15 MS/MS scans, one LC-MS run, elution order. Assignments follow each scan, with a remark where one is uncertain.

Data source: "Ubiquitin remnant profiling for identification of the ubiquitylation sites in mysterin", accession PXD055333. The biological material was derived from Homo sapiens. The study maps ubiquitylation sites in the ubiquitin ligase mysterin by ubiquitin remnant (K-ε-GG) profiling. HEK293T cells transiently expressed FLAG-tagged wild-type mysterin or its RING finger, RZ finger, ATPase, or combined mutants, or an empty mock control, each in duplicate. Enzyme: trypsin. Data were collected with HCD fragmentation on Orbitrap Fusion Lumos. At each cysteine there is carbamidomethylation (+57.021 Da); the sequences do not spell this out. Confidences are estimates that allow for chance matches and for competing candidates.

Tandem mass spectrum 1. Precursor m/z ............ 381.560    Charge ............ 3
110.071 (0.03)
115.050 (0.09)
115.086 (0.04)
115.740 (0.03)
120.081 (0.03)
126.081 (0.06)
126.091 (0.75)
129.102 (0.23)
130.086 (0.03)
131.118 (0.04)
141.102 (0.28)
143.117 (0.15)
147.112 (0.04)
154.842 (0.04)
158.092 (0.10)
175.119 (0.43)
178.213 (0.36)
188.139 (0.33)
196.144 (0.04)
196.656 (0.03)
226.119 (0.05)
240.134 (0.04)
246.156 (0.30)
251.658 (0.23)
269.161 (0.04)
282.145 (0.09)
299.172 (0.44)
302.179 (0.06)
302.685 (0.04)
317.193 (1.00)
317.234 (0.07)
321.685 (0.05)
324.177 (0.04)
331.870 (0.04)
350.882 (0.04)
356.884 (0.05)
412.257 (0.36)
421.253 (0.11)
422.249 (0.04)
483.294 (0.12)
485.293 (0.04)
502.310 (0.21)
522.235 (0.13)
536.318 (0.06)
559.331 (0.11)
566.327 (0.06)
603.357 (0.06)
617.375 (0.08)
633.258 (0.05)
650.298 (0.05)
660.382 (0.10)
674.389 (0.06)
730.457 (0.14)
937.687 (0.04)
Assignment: ALNLQK[+114.0429]VSR - fairly confident, 95%
Formula: C48H87N17O15; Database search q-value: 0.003
Peak assignments:
299.172: b3+
175.119: y1+
412.257: b4+
158.092: y1-NH3+
282.145: b3-NH3+
302.179: y4++
603.357: y4+
536.318: y8++

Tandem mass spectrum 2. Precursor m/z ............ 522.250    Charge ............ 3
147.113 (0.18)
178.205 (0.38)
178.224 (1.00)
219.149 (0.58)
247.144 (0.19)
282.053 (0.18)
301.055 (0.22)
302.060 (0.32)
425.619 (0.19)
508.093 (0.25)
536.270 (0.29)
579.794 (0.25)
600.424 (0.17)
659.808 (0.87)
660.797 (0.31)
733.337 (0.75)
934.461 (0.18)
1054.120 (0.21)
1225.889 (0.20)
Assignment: VFCSHCGNK[+114.0429]TLK - fairly confident, 90%; or VFCSHCGNKTLK[+114.0429] - doubtful, 5%
Positional isomers that this scan does not fully resolve.
Formula: C65H105N21O20S2; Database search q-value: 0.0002
Peak assignments for the leading candidate:
659.808: y10++
733.337: y11++
219.149: a2+
536.270: y8++
579.794: y9++
247.144: b2+
147.113: y1+

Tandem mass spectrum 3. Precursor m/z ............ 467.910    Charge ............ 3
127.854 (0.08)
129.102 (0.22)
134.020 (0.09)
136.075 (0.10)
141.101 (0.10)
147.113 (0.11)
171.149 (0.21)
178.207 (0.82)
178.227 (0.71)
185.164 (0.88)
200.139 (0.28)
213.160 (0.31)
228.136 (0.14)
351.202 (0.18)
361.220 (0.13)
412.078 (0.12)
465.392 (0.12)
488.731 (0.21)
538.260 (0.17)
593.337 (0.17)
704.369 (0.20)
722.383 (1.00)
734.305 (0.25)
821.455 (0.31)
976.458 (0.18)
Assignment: NLVVK[+114.0429]ENCSPK - confident, 98%
Formula: C58H100N18O20S; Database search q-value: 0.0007
Peak assignments:
200.139: a2+
734.305: y6+
129.102: y1-H2O+
488.731: y7++
976.458: y7+
538.260: y8++
228.136: b2+
147.113: y1+

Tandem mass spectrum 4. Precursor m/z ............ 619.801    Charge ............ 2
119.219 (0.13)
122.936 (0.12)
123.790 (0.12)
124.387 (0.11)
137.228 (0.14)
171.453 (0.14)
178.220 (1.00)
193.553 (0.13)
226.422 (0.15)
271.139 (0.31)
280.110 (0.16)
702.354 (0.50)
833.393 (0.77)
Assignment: YK[+114.0429]MGGDIANR - tentative, 60%; or another sequence or form - tentative, 40%
Peak assignments:
833.393: y8+
702.354: y7+

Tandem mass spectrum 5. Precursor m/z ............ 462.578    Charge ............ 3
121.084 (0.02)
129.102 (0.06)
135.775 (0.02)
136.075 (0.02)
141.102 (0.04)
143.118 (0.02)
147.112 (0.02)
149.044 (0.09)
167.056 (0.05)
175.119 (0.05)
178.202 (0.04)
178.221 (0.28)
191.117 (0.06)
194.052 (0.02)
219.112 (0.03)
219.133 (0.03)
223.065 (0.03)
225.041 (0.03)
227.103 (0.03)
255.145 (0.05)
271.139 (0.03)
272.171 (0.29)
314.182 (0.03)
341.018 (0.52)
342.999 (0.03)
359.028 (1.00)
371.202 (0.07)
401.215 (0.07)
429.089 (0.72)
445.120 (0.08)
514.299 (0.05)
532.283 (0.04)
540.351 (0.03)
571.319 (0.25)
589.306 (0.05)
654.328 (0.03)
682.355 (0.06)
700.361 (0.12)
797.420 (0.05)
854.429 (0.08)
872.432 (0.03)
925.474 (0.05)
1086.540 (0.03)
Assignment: FAK[+114.0429]AGPEGIEPR - confident, 99%
Formula: C61H96N18O19; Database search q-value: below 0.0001
Peak assignments:
272.171: y2+
571.319: y5+
700.361: y6+
854.429: y8+
371.202: int(K[+114.0429]AG)
401.215: y3+
682.355: y6-H2O+
191.117: a2+
925.474: y9+
797.420: y7+
589.306: b5+
255.145: y2-NH3+
175.119: y1+
514.299: y4+
532.283: b4+
872.432: b8+
219.112: b2+

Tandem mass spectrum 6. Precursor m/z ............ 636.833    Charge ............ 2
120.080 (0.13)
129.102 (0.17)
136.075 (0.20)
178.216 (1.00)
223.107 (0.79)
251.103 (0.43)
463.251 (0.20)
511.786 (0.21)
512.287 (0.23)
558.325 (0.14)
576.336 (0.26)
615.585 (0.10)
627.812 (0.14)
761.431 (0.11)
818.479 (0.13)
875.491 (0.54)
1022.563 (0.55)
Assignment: SYFGK[+114.0429]LTQSK - confident, 99%
Formula: C57H89N15O18; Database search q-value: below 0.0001
Peak assignments:
223.107: a2+
1022.563: y8+
875.491: y7+
251.103: b2+
576.336: y5+
512.287: y8++ M+1
511.786: y8++
136.075: immonium Y
463.251: y4+
129.102: y1-H2O+
558.325: y5-H2O+
120.080: immonium F
818.479: y6+

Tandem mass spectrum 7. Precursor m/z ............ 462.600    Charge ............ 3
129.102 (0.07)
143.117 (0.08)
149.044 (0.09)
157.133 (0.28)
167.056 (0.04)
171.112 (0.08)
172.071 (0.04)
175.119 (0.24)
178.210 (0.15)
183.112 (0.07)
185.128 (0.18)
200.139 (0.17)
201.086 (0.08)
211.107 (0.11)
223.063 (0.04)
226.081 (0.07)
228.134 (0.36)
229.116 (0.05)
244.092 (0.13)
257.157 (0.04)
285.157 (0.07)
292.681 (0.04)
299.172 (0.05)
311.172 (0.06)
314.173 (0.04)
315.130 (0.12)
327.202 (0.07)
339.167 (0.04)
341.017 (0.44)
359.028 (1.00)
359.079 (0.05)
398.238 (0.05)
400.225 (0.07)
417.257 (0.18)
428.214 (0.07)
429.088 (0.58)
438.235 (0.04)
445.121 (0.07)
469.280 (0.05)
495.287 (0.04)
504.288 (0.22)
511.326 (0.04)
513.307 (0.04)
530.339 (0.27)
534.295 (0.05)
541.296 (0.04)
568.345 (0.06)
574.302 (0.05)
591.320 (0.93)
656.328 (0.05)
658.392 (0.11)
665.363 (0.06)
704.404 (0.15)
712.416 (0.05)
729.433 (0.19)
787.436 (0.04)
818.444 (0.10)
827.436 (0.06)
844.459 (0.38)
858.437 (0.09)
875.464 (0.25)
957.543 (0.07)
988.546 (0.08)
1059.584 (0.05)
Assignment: VQVALGNISSK[+114.0429]R - confident, 99%
Formula: C58H104N20O19; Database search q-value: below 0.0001
Peak assignments:
591.320: y4+
228.134: b2+
875.464: y7+
175.119: y1+
504.288: y3+
417.257: y2+
200.139: a2+
704.404: y5+
211.107: b2-NH3+
818.444: y6+
858.437: y7-NH3+
988.546: y8+
327.202: b3+
285.157: int(LGN)
400.225: y2-NH3+
665.363: b7-NH3+
568.345: b6+
398.238: b4+
299.172: int(QVA)
1059.584: y9+
511.326: b5+
438.235: y7++

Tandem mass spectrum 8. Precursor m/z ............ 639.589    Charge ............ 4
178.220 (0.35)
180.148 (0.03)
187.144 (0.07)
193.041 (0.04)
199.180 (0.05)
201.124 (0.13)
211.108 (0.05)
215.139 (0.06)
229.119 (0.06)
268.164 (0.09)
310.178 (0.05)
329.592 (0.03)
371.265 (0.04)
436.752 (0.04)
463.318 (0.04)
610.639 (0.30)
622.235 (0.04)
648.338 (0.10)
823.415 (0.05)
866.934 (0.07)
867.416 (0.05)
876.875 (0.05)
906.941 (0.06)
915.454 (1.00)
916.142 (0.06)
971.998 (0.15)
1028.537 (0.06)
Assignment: EVVATLLPSAK[+114.0429]EQQKEEEEKR - doubtful, 35%; or EVVATLLPSAKEQQK[+114.0429]EEEEKR - doubtful, 30%; or EVVATLLPSAKEQQKEEEEK[+114.0429]R - doubtful, 20%
Positional isomers that this scan does not fully resolve.
Peak assignments for the leading candidate:
915.454: y14++
610.639: y14+++
971.998: y15++
201.124: a2+
648.338: y15+++
187.144: int(TL-CO)
866.934: y13++
215.139: int(TL)
229.119: b2+
1028.537: y16++
906.941: y14-NH3++
823.415: y12++
211.108: b2-H2O+
310.178: b3-H2O+

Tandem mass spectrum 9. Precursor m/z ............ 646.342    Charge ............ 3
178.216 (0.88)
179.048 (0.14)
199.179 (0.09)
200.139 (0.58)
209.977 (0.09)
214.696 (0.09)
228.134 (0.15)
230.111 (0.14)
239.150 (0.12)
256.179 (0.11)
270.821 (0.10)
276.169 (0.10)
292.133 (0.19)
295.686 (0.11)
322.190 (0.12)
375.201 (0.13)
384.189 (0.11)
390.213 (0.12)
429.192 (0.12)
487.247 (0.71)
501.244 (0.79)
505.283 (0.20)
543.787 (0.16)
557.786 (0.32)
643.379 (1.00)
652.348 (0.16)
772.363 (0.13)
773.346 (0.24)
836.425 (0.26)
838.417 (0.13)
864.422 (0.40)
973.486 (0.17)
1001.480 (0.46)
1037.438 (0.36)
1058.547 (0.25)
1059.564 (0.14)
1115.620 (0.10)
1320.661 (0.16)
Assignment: NLFK[+114.0429]YVGETQPTGQIK - fairly confident, 90%
Formula: C87H137N23O27; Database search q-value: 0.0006
Peak assignments:
643.379: y6+
200.139: a2+
1058.547: y10+
1320.661: y12+
652.348: int(FK[+114.0429]YV)
228.134: b2+
375.201: b3+
322.190: y6++
384.189: int(QPTG)

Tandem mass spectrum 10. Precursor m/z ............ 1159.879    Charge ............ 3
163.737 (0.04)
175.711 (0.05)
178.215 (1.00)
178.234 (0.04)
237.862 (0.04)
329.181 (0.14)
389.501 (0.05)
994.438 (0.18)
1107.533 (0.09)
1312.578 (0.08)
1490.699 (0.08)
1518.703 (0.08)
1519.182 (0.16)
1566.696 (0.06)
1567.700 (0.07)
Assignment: ISGAIGPCVSLNSK[+114.0429]GPCVSENEIGTGGTCQWK - tentative, 60%; or another sequence or form - tentative, 40%
Peak assignments:
994.438: y9+
329.181: b4+
1107.533: y10+
1518.703: y27++
1567.700: y14+ M+1
1566.696: y14+

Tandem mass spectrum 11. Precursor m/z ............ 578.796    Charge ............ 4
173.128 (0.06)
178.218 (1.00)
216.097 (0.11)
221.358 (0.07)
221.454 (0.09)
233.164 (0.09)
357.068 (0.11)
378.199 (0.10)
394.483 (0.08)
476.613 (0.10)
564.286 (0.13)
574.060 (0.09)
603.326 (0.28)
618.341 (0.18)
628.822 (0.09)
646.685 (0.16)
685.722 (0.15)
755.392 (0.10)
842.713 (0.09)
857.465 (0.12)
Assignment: SQCPPIK[+114.0429]FISADVHGIWSR - tentative, 60%; or another sequence or form - tentative, 40%
Peak assignments:
564.286: y10++
216.097: b2+
378.199: y6++
755.392: y6+

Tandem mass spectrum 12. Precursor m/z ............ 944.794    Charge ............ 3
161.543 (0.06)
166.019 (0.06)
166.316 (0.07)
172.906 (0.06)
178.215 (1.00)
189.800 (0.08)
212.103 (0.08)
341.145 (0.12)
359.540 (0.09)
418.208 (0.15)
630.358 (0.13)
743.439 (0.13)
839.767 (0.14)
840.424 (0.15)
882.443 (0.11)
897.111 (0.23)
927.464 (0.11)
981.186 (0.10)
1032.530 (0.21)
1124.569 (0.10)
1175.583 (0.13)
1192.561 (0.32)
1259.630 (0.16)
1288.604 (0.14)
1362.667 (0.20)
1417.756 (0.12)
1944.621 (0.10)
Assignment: GSPNETELIESAK[+114.0429]GICSSDILVQDR - fairly confident, 90%
Formula: C116H194N34O46S; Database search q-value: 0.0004
Peak assignments:
1192.561: y10+
1032.530: y9+
1362.667: y12+
418.208: y3+
630.358: y5+
743.439: y6+
341.145: int(PNE)

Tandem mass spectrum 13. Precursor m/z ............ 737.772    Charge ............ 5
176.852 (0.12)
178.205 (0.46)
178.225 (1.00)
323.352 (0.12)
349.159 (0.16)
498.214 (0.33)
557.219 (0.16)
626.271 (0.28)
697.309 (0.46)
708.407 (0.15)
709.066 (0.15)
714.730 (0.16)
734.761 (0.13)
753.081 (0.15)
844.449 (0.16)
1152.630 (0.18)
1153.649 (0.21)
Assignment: KTSEVDLAK[+114.0429]PLVKFIQQTYPSGGEEQAQYCR - doubtful, 35%; or KTSEVDLAKPLVK[+114.0429]FIQQTYPSGGEEQAQYCR - doubtful, 20%; or another sequence or form - tentative, 45%
Positional isomers that this scan does not fully resolve.
Peak assignments for the leading candidate:
697.309: y5+
498.214: y3+
626.271: y4+
1152.630: b19++
349.159: y5++
557.219: int(PSGGEE)
844.449: b8+

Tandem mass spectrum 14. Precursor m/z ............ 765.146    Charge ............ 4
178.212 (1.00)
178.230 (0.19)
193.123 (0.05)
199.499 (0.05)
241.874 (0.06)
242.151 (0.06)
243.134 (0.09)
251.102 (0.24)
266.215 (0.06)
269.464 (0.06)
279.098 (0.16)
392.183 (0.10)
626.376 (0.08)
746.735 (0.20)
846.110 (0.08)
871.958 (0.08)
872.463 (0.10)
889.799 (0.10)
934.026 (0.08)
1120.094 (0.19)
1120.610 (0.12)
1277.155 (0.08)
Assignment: DYILEGEPGK[+114.0429]VSNLQYLHSYLTYIK - tentative, 55%; or another sequence or form - tentative, 45%
Peak assignments:
251.102: a2+
746.735: y18+++
279.098: b2+
1120.610: y9-NH3+
392.183: b3+
872.463: y14++ M+1
1277.155: y21++
871.958: y14++

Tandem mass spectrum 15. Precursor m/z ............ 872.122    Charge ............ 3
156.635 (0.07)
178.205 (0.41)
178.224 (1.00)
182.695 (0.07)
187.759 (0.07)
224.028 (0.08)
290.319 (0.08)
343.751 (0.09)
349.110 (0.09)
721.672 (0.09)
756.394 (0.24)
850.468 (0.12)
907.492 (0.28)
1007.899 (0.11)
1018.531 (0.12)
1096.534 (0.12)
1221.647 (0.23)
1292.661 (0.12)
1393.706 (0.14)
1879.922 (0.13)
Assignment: K[+114.0429]AAELEPDQLLAWQGLANLYEK - fairly confident, 90%
Formula: C118H184N30O37; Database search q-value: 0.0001
Peak assignments:
907.492: y8+
756.394: b6+
1221.647: y10+
1018.531: y9-NH3+
850.468: y7+
1292.661: y11+
1096.534: b9+